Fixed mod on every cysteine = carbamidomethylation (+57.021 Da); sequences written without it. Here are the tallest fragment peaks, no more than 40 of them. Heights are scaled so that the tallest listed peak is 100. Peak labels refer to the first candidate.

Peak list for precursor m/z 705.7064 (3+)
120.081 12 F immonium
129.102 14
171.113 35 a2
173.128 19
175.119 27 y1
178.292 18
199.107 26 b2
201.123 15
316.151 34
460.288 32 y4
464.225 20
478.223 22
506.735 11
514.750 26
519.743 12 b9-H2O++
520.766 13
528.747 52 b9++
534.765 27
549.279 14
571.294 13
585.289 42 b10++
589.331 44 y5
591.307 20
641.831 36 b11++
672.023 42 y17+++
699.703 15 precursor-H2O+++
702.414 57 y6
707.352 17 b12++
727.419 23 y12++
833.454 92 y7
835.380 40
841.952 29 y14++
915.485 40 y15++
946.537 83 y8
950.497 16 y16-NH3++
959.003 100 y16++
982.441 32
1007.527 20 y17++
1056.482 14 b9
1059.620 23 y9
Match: TPSFNDRTHLLMLEATIR
Est. probability: 0.99
Theoretical neutral mass: 2114.0943 Da
Precursor error: +1.5 ppm
Explained intensity: 73%
Cleavages seen: 12 of 17
Taxon: Mus musculus
Observed mass: 2114.097 Da
Order taken from the database: N5-D6, R7-H9, A15-I17

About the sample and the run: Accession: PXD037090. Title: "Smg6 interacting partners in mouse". Organism: Mus musculus. The sample: material: chromatoid body from testis; genotype: Smg6 germ-cell conditional knockout (Ngn3-Cre); extract: DDX4 immunoprecipitation (chromatoid body isolation). Digestion: trypsin. Fragmentation was carried out by HCD, with LTQ Orbitrap Elite as the instrument.